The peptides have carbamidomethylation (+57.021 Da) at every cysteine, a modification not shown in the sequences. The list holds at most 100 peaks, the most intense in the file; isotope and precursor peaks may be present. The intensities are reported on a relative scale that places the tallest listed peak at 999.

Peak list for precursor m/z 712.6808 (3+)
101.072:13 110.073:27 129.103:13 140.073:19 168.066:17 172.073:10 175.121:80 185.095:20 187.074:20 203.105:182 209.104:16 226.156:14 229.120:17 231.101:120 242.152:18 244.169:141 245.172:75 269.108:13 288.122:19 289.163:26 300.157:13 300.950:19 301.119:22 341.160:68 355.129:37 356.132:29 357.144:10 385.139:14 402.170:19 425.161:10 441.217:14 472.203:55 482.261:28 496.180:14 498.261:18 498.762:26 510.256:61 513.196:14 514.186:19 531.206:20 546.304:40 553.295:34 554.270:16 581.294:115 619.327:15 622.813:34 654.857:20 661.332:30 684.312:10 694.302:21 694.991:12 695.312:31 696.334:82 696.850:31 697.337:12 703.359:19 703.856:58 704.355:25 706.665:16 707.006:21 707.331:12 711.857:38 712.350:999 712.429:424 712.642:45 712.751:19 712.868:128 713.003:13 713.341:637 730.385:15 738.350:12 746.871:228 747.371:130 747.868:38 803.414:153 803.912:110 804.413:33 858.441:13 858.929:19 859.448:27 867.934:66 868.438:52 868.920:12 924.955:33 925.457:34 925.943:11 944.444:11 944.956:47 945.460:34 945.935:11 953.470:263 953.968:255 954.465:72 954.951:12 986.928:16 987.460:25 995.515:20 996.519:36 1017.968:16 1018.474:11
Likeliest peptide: TEGNEITFTRPNDDKENR - 0.99
Mods: none
Formula: C87H138N28O35
Monoisotopic mass: 2134.9879 Da
Intensity explained: 39%
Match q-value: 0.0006
Protein: Large ribosomal subunit protein uL6 (rplF, A0AAW9K4H2)
Organism: Carnobacterium maltaromaticum
Precursor neutral mass: 2135.021 Da
Cleavage: one end was not made by the enzyme
Order not shown by the fragments: T1-E2, T9-R10, P11-D13, K15-E16
Peak labels:
175.121  y1
289.163  y2
546.304  y4
661.332  y5
987.460  y8
622.813  y10++
696.334  y11++
746.871  y12++
803.414  y13++
867.934  y14++
924.955  y15++
953.470  y16++
231.101  b2
288.122  b3
402.170  b4
531.206  b5
738.350  b13++
858.929  y14-H2O++
944.956  y16-NH3++
385.139  b4-NH3
513.196  b5-H2O
514.186  b5-NH3
203.105  a2
706.665  parent-H2O+++
172.073  int GN
187.074  int EG
301.119  int EGN
747.371  y12++ iso1
747.868  y12++ iso2
803.912  y13++ iso1
804.413  y13++ iso2
868.438  y14++ iso1
925.457  y15++ iso1
945.460  y16-NH3++ iso1
953.968  y16++ iso1
954.465  y16++ iso2

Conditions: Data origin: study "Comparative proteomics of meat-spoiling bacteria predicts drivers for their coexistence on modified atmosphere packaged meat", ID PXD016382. Sample conditions: material: bacterial cells; medium: meat simulation medium; time: exponential growth phase. For digestion, trypsin was used. Fragment spectra were generated by HCD and measured on Q Exactive HF-X.